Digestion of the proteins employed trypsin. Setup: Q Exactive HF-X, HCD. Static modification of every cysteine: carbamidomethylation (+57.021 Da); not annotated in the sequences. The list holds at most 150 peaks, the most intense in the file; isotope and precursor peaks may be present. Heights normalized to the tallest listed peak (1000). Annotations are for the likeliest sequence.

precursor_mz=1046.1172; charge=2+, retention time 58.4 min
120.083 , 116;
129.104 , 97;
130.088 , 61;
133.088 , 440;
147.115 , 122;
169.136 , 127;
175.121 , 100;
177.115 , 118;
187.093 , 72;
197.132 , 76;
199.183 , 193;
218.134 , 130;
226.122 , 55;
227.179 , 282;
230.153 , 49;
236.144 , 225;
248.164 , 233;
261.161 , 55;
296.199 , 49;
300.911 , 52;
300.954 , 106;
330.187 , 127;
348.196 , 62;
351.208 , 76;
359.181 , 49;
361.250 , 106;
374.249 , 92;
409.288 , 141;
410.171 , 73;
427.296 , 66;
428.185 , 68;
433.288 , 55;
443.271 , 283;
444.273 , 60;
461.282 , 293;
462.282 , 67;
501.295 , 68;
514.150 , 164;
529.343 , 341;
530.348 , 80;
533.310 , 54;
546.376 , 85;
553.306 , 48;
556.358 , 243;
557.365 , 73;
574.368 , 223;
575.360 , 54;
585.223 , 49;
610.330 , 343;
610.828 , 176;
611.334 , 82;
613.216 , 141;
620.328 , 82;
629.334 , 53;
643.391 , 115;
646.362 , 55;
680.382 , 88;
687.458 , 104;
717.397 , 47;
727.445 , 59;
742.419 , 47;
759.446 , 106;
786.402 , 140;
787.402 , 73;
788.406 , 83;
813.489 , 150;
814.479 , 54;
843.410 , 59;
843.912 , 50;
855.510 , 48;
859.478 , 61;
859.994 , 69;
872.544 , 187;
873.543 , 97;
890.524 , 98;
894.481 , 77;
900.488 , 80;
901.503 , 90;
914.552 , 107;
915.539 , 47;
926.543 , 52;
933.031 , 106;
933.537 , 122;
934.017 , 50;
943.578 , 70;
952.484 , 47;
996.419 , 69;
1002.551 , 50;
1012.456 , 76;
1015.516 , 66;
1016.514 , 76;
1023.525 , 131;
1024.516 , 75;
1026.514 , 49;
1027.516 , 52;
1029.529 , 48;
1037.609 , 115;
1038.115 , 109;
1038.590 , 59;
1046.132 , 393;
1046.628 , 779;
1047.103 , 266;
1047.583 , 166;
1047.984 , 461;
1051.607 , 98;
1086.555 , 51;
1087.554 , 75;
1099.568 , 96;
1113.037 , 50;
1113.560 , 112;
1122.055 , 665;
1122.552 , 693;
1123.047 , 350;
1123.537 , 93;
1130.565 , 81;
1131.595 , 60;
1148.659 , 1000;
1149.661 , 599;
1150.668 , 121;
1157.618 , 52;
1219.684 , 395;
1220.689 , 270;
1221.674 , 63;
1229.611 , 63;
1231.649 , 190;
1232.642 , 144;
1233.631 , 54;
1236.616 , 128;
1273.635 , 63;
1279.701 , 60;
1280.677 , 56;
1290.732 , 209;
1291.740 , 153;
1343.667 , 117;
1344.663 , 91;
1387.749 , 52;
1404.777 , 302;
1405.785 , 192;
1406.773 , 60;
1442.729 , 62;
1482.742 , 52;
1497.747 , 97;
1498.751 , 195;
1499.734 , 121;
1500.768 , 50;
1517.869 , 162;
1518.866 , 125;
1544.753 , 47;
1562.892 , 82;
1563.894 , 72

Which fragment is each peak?
147.115 y1 +K | 248.164 y2 +T | 361.250 y3 +L | 529.343 y5 +PA | 643.391 y6 +N | 813.489 y8 +GL | 914.552 y9 +T | 1051.607 y10 +H | 1148.659 y11 +P | 1219.684 y12 +A | 1290.732 y13 +A | 1404.777 y14 +N | 1517.869 y15 +L | 933.031 y18^2 +FSL | 227.179 b2 +LI | 374.249 b3 +F | 461.282 b4 +S | 574.368 b5 +L | 687.458 b6 +L | 872.544 b8 +NA | 943.578 b9 +A | 1562.892 b15 | 129.104 y1-H2O | 130.088 y1-NH3 | 230.153 y2-H2O | 1387.749 y14-NH3 | 443.271 b4-H2O | 556.358 b5-H2O | 855.510 b8-NH3 | 926.543 b9-NH3 | 199.183 a2 | 433.288 a4 | 546.376 a5 | 1037.609 prec-NH3^2 | 330.187 int(IFS-H2O) | 348.196 int(IFS) | 620.328 int(PHTGLN) | 120.083 imm(F) | 444.273 b4-H2O iso1 | 462.282 b4 iso1 | 530.348 y5 iso1 | 557.365 b5-H2O iso1 | 873.543 b8 iso1 | 933.537 y18^2 iso1 | 1038.115 prec-NH3^2 iso1 | 1149.661 y11 iso1 | 1150.668 y11 iso2 | 1220.689 y12 iso1 | 1291.740 y13 iso1 | 1405.785 y14 iso1 | 1518.866 y15 iso1 | 1563.894 b15 iso1

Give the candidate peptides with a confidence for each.
1. LIFSLLNAAPHTGLNPALTK	99%

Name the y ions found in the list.
y1, y2, y3, y5, y6, y8, y9, y10, y11, y12, y13, y14, y15 and y18.